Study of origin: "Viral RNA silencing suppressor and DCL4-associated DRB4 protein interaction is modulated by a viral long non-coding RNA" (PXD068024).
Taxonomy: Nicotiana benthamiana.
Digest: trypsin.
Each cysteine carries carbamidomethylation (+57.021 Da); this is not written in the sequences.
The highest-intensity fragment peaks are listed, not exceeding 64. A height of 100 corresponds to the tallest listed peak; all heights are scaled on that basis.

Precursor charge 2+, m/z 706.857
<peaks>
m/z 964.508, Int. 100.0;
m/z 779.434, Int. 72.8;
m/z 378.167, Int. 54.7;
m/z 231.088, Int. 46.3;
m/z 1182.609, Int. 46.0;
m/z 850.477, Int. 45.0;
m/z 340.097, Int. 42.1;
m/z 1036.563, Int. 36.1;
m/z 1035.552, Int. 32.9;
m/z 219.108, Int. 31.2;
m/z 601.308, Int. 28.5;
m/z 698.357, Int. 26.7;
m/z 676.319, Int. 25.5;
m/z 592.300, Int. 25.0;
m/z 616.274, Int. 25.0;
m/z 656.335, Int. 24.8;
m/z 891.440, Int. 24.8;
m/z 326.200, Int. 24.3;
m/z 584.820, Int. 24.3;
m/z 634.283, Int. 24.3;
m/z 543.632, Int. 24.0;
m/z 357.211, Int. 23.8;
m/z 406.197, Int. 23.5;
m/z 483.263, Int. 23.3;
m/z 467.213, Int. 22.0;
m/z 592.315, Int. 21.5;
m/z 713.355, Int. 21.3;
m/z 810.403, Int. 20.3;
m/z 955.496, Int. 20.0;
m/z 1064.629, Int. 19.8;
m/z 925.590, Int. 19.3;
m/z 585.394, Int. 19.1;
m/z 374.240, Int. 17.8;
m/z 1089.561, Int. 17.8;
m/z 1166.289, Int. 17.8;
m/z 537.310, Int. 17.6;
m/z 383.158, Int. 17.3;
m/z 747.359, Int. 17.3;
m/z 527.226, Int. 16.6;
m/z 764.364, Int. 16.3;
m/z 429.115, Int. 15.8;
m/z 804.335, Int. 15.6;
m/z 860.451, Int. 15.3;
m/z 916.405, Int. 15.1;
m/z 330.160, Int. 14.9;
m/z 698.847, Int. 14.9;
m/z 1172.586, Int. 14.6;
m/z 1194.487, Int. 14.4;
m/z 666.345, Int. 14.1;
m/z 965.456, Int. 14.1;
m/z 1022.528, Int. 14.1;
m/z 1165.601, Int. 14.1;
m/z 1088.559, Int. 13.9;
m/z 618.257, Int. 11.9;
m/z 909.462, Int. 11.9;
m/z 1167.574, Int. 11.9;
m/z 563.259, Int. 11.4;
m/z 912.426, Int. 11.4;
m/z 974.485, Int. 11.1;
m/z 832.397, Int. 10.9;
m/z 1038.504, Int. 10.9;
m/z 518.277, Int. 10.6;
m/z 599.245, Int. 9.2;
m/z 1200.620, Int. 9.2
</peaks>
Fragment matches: 374.240 -> y3 +INK, 537.310 -> y4 +Y, 666.345 -> y5 +E, 779.434 -> y6 +I, 850.477 -> y7 +A, 964.508 -> y8 +N, 1035.552 -> y9 +A, 518.277 -> y9++, 1182.609 -> y10 +F, 656.335 -> y11++ +E, 378.167 -> b3 +TEF, 634.283 -> b6 +ANA, 747.359 -> b7 +I, 357.211 -> y3-NH3, 1165.601 -> y10-NH3, 616.274 -> b6-H2O, 698.357 -> prec-NH3++, 406.197 -> internal IEY, 1036.563 -> y9 iso1
Sequence: TEFANAIEYINK (confident)
Modified residues: none
Elemental formula: C64H97N15O21
Calculated mass: 1411.6983 Da
Intensity explained: 43%
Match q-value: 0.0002
Observed mass: 1411.699 Da